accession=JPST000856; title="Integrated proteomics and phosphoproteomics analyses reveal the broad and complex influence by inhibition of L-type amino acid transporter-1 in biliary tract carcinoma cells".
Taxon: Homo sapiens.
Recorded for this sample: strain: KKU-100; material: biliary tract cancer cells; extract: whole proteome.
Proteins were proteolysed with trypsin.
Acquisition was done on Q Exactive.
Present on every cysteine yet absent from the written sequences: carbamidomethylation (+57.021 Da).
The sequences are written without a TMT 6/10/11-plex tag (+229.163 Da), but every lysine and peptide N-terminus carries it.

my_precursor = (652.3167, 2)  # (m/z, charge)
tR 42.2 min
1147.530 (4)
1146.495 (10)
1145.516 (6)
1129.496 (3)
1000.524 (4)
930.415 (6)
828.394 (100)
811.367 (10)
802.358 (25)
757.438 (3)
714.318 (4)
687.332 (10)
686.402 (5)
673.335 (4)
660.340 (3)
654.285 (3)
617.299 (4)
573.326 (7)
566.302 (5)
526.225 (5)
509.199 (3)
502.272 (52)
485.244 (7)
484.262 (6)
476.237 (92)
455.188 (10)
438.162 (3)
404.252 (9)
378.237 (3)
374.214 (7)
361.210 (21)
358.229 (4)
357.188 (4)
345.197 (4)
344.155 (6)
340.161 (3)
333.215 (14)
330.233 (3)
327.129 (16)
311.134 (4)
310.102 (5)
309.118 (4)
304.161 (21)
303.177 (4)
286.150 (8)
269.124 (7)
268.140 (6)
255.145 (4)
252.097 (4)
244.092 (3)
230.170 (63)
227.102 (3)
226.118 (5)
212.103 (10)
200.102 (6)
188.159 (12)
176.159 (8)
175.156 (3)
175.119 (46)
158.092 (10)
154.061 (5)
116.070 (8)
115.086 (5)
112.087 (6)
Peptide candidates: {"MDPNDQAQR": "firm"}
Modifications: only the fixed ones
Formula: C49[13C]4H87N16[15N]O19S
Precursor error: -0.1 ppm
Backbone bonds with an ion: 7 of 8
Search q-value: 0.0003
Order not shown by the fragments: P3-N4
Assigned peaks:
828.394	y7+
476.237	b2+
230.170	whole tag
502.272	y4+
175.119	y1+
802.358	b5+
361.210	b1+
327.129	internal DPN
333.215	a1+
158.092	y1-NH3+
811.367	y7-NH3+
455.188	internal PNDQ
687.332	b4+
212.103	internal PN
286.150	y2-NH3+
374.214	y3+
485.244	y4-NH3+
200.102	internal QA
484.262	y4-H2O+
112.087	imm(R-NH3)
930.415	b6+
526.225	internal PNDQA
617.299	y5+
357.188	y3-NH3+
303.177	y2+
714.318	y6-NH3+
244.092	internal DQ
654.285	internal PNDQAQ